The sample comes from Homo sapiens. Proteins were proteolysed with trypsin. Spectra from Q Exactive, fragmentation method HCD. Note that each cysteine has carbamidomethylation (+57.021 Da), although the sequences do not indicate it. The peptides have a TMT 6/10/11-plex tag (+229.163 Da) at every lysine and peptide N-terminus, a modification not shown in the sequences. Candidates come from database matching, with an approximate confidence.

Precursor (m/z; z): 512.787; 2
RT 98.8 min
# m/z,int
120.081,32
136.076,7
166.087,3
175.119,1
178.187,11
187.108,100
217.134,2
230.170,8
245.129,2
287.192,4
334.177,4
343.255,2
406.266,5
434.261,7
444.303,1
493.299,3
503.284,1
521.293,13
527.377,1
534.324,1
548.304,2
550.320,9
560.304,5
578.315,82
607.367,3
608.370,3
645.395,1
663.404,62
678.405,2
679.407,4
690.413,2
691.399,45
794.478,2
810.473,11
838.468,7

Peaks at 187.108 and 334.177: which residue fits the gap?
Here the gap is 147.069, a match for phenylalanine (F) with its residue mass of 147.068.

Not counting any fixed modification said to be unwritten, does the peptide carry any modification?
No, nothing to report.

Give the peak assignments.
y2 187.11; y3 334.18; b1 287.19; b2 434.26; b3 521.29; b4 578.32; b5 691.40; b6 838.47; b3-H2O 503.28; b4-H2O 560.30; a2 406.27; a3 493.30; a4 550.32; a5 663.40; a6 810.47; internal FP-CO 217.13; internal FP 245.13; Imm-F 120.08; whole tag 230.17

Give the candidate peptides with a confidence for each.
GFSGIFPA
Confidence: 99%
Could also be: -

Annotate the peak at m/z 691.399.
m/z 691.399 = b5; the first 5 residues (GFSGI), charge 1+.

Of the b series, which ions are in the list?
b1, b2, b3, b4, b5 and b6.

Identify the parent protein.
Laminin subunit beta-2 (LAMB2, P55268), residues 1179 to 1186.